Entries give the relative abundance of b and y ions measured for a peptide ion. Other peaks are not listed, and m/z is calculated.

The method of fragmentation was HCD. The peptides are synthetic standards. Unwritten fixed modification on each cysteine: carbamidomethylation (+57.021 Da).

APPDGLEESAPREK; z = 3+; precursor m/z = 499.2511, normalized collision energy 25
169.097 11 b(2)
529.309 3 y(4)
558.288 4 y(10)++
615.802 3 y(11)++
664.328 100 y(12)++
687.378 2 y(6)
712.854 3 y(13)++
816.421 1 y(7)
945.464 1 y(8)

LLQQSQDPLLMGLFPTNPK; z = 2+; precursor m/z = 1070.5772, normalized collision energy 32
147.113 3 y(1)
227.175 14 b(2)
244.166 22 y(2)
355.234 20 b(3)
358.208 11 y(3)
459.256 3 y(4)
483.293 10 b(4)
556.309 100 y(5)
570.325 8 b(5)
664.376 1 y(12)++
698.383 3 b(6)
703.377 33 y(6)
813.410 9 b(7)
816.461 5 y(7)
873.483 37 y(8)
910.463 3 b(8)
1004.523 30 y(9)
1023.547 5 b(9)
1117.607 16 y(10)
1136.631 3 b(10)
1230.692 3 y(11)
1327.744 58 y(12)
1437.777 1 b(13)
1442.771 17 y(13)
1570.830 5 y(14)
1657.862 11 y(15)
1785.920 2 y(16)

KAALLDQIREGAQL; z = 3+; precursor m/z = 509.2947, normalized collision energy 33
132.102 76 y(1)
200.139 8 b(2)
260.160 4 y(2)
271.176 9 b(3)
306.689 2 b(6)++
384.261 36 b(4)
497.345 22 b(5)
505.311 9 b(9)++
569.833 8 b(10)++
598.343 53 b(11)++
612.372 21 b(6)
628.354 1 y(11)++
633.862 100 b(12)++
673.363 8 y(6)
697.891 46 b(13)++
740.430 10 b(7)
786.447 4 y(7)
853.514 2 b(8)
1266.716 6 b(12)

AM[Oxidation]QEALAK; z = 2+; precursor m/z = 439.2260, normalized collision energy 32
147.113 70 y(1)
218.150 70 y(2)
219.080 39 b(2)
331.234 29 y(3)
347.138 7 b(3)
402.271 50 y(4)
403.707 25 y(7)++
476.181 9 b(4)
531.314 47 y(5)
547.218 4 b(5)
659.372 100 y(6)
806.408 9 y(7)

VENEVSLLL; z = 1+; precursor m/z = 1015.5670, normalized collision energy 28
229.118 12 b(2)
245.186 6 y(2)
343.161 66 b(3)
445.302 2 y(4)
472.204 100 b(4)
544.370 2 y(5)
571.272 36 b(5)
658.304 20 b(6)
771.388 25 b(7)
884.472 17 b(8)

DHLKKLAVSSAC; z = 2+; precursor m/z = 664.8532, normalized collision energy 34
179.048 100 y(1)
250.086 41 y(2)
253.093 71 b(2)
337.118 7 y(3)
366.177 29 b(3)
403.748 3 b(7)++
424.150 9 y(4)
453.282 5 b(8)++
494.272 5 b(4)
496.798 4 b(9)++
523.218 2 y(5)
540.314 5 b(10)++
575.833 8 b(11)++
594.255 1 y(6)
607.340 6 y(11)++
622.367 4 b(5)
735.451 4 b(6)
806.488 7 b(7)
835.434 3 y(8)
905.557 8 b(8)
963.529 6 y(9)
992.589 2 b(9)
1076.613 3 y(10)
1079.621 1 b(10)
1150.658 2 b(11)

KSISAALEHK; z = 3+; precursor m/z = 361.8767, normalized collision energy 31
142.589 5 y(2)++
147.113 27 y(1)
207.111 1 y(3)++
216.134 6 b(2)
263.653 21 y(4)++
284.172 100 y(2)
299.171 18 y(5)++
329.218 14 b(3)
334.690 3 y(6)++
378.206 7 y(7)++
413.214 44 y(3)
416.250 19 b(4)
434.748 2 y(8)++
478.264 4 y(9)++
487.287 41 b(5)
526.298 57 y(4)
558.325 17 b(6)
597.336 36 y(5)
668.373 12 y(6)
671.409 1 b(7)
755.405 28 y(7)

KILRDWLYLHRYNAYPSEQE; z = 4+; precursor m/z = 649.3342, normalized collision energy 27
148.060 79 y(1)
276.119 10 y(2)
463.285 4 b(7)++
544.816 4 b(8)++
589.246 4 y(5)
591.330 23 b(13)+++
601.358 6 b(9)++
615.009 62 b(14)+++
626.398 6 b(5)
669.363 44 b(15)+++
701.714 4 b(16)+++
730.725 10 b(17)+++
747.938 6 b(11)++
773.739 8 b(18)+++
816.425 10 b(19)+++
886.491 10 b(13)++
922.010 54 b(14)++
1003.542 100 b(15)++
1095.584 6 b(17)++
1160.105 8 b(18)++